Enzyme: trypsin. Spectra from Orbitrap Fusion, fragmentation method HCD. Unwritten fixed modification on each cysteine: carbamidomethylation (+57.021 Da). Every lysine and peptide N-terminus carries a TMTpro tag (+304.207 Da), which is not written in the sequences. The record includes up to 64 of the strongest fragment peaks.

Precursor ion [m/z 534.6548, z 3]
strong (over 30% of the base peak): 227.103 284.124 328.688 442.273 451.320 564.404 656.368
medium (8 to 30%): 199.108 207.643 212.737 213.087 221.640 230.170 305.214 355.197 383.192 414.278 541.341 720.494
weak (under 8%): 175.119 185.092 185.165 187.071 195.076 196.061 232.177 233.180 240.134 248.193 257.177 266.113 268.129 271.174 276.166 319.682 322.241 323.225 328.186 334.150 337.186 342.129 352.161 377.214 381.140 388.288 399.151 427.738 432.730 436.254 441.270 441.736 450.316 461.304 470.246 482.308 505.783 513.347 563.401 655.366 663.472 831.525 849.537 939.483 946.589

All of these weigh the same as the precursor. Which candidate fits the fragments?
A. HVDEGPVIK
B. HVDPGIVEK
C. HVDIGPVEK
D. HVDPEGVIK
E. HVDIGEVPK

D

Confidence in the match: 99%
Annotation: [(185.092, "internal DP-CO"), (187.071, "internal EG"), (199.108, "internal PE-CO"), (213.087, "internal DP"), (221.640, "b1++"), (227.103, "internal PE"), (266.113, "internal PEG-H2O"), (271.174, "b2++"), (284.124, "internal PEG"), (305.214, "whole tag"), (319.682, "b3-H2O++"), (328.688, "b3++"), (342.129, "internal DPE"), (377.214, "b4++"), (383.192, "internal PEGV"), (399.151, "internal DPEG"), (414.278, "a1+"), (432.730, "b5-H2O++"), (441.736, "b5++"), (442.273, "b1+"), (451.320, "y1+"), (470.246, "b6++"), (513.347, "a2+"), (541.341, "b2+"), (564.404, "y2+"), (656.368, "b3+"), (663.472, "y3+"), (720.494, "y4+"), (831.525, "y5-H2O+"), (849.537, "y5+"), (939.483, "b6+"), (946.589, "y6+")]